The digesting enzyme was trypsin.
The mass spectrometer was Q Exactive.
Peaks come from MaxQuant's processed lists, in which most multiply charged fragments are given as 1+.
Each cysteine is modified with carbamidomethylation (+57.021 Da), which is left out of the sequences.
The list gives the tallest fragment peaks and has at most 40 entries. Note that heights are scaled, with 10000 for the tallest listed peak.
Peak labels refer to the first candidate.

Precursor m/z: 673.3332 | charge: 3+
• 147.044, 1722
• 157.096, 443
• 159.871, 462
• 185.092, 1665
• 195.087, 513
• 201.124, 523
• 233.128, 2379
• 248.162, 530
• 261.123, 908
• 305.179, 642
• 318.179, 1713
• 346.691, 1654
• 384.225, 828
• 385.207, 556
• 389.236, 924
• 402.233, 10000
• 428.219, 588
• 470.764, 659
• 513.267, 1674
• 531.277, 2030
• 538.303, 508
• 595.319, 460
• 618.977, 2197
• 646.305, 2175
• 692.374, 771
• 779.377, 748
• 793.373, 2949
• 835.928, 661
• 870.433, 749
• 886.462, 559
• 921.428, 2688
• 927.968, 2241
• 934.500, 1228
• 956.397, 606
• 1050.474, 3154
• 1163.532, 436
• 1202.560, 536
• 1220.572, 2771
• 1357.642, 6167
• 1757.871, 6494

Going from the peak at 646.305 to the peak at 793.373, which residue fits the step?
Observed difference: 147.068. Matching residue: phenylalanine (F). Residue mass: 147.068.

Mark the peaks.
ion	m/z
y2	248.162
y3	305.179
y4	402.233
y5	531.277
y6	646.305
y7	793.373
y9	921.428
y10	1050.474
y12	1220.572
y13	1357.642
y15^2+	779.377
y16^2+	835.928
y17	1757.871
y18^2+	927.968
y18^3+	618.977
b2	261.123
b8^2+	428.219
y4-H2O	384.225
y4-NH3	385.207
y5-H2O	513.267
y12-H2O	1202.560
y17-H2O^2+	870.433
a2	233.128
internal-PS-CO	157.096
internal-PS	185.092
internal-HG	195.087
internal-SL	201.124

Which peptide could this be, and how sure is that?
YPSLSIHGIEGAFDEPGTK
Estimated probability: 0.99